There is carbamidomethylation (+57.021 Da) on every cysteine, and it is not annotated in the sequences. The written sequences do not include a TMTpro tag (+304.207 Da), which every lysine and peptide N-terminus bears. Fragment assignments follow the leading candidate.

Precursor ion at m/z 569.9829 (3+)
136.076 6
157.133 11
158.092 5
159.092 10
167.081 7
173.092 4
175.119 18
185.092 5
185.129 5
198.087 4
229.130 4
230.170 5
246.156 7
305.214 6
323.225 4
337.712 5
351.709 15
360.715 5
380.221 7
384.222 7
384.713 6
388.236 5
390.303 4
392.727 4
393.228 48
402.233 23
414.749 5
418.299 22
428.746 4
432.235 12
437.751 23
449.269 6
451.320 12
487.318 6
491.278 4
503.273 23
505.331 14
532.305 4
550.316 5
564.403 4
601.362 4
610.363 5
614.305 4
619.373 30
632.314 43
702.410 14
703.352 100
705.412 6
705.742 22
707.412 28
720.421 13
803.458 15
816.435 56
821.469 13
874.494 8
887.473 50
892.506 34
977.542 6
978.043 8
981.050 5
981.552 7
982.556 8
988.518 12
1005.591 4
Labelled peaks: 175.12 is y1 +R; 246.16 is y2 +A; 432.24 is y3 +W; 503.27 is y4 +A; 632.31 is y5 +E; 703.35 is y6 +A; 816.44 is y7 +I; 887.47 is y8 +A; 988.52 is y9 +T; 418.30 is b1 +L; 505.33 is b2 +S; 619.37 is b3 +N; 720.42 is b4 +T; 821.47 is b5 +T; 892.51 is b6 +A; 1005.59 is b7 +I; 158.09 is y1-NH3; 229.13 is y2-NH3; 614.31 is y5-H2O; 487.32 is b2-H2O; 601.36 is b3-H2O; 702.41 is b4-H2O; 803.46 is b5-H2O; 874.49 is b6-H2O; 390.30 is a1; 157.13 is int. AI-CO; 173.09 is int. TA; 185.13 is int. AI; 159.09 is immonium W; 305.21 is whole tag
Candidate peptides:
1) LSNTTAIAEAWAR (0.99)
Chemical formula: C69[13C]7H123N19[15N]2O23 | Mass error: -0.4 ppm | Matched intensity: 63% | Bond coverage: 12 of 12 | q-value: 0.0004 | Peptide ends: one end was not made by the enzyme | Residues whose order the peaks leave open: none

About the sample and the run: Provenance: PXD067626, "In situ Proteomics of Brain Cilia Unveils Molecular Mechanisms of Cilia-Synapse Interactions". Biological source: Mus musculus. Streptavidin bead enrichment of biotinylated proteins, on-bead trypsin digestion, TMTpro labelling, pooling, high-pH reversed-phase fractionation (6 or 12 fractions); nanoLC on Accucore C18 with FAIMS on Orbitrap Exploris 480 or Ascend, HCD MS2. Sample details: extract: streptavidin-enriched biotinylated proteins; fraction: fraction 10. The protein sample was treated with trypsin for digestion. Fragmentation was done with HCD.